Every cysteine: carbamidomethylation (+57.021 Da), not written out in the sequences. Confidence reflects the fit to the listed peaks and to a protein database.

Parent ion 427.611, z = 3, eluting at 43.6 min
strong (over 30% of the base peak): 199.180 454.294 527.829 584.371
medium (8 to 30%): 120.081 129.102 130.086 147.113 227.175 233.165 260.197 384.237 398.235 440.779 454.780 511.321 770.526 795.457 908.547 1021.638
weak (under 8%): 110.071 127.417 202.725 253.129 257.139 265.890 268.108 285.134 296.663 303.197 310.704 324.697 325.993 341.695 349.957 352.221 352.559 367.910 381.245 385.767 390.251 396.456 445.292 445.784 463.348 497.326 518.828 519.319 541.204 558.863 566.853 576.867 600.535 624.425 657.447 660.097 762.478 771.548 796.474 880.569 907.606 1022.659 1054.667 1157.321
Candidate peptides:
1. LLFHLRQLLK - 99%
Modifications: none | Molecular formula: C62H105N17O12 | Intensity explained: 77% | Protein: Signal transducer and activator of transcription 2 (STAT2, P52630) | Position in protein: 268-277
Marked peaks:
  110.071 Imm-H
  120.081 Imm-F
  129.102 y1-H2O
  130.086 y1-NH3
  147.113 y1
  199.180 a2
  227.175 b2
  257.139 int FH-CO
  260.197 y2
  285.134 int FH
  303.197 y7(3+)
  352.221 y8(3+)
  352.559 y8(3+) iso1
  385.767 y6(2+)
  445.784 y7-NH3(2+)
  454.294 y7(2+)
  454.780 b7(2+)
  511.321 b8(2+)
  519.319 y8-NH3(2+)
  527.829 y8(2+)
  558.863 b9-H2O(2+)
  584.371 y9(2+)
  657.447 y5
  762.478 b6-H2O
  770.526 y6
  908.547 b7
  1021.638 b8
  1054.667 y8

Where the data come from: The sample originates from Homo sapiens. The proteins had been digested by trypsin. Precursors were fragmented using HCD.